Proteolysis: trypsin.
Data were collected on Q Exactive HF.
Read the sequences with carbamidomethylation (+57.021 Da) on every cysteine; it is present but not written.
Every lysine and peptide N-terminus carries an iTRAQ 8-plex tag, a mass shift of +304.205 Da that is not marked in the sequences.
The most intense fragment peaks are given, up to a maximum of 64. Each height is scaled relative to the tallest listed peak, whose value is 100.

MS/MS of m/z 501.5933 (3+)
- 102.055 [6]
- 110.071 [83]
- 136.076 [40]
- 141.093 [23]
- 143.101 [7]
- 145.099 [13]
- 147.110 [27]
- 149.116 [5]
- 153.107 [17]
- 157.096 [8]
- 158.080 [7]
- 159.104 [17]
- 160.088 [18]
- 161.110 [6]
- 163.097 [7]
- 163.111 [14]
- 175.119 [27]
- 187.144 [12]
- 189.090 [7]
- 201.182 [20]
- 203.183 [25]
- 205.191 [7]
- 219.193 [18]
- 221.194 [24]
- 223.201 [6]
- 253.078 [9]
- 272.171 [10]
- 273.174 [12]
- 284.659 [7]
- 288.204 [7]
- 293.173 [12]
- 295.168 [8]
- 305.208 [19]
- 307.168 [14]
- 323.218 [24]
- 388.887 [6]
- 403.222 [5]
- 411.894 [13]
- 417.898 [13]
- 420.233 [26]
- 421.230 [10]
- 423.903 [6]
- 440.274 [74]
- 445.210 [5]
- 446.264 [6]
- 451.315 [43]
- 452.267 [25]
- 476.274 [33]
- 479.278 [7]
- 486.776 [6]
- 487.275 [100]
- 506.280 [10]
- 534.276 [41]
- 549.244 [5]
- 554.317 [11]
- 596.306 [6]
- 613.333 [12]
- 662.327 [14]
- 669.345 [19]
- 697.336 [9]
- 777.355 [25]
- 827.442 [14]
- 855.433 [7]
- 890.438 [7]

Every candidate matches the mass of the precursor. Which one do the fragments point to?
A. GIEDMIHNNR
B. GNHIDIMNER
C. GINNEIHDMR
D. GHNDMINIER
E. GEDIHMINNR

B fits best.

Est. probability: 99%
What each peak is: imm H = 110.071, b7-H2O^2 = 534.276, b2 = 476.274, y1 = 175.119, y6 = 777.355, b3^2 = 307.168, y5 = 662.327, b3 = 613.333, b5^2 = 421.230, y7 = 890.438, imm E = 102.055, b3-NH3 = 596.306, y4 = 549.244